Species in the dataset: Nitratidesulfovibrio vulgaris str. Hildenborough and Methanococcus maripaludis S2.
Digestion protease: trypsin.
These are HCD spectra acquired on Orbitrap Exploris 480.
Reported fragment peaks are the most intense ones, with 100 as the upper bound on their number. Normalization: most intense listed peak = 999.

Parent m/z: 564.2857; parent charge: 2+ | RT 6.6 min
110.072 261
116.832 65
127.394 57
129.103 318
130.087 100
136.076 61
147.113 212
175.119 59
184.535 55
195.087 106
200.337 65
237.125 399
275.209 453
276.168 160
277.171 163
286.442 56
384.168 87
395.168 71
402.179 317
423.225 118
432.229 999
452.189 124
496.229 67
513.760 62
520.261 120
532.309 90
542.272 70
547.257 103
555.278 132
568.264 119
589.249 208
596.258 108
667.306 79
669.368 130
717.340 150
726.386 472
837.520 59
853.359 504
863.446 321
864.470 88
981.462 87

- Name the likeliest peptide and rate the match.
  - TYHGHAADKK (confidence 99%)

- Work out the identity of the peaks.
  147.11: y1 +K
275.21: y2 +K
532.31: y5 +AAD
669.37: y6 +H
726.39: y7 +G
863.45: y8 +H
432.23: y8 2+
513.76: y9 2+ +Y
402.18: b3 +TYH
596.26: b5 +GH
853.36: b8 +AAD
981.46: b9 +K
129.10: y1-H2O
130.09: y1-NH3
423.23: y8-H2O 2+
384.17: b3-H2O
237.13: a2
568.26: a5
555.28: precursor-H2O 2+
195.09: int. HG
395.17: int. HAAD
110.07: imm H
136.08: imm Y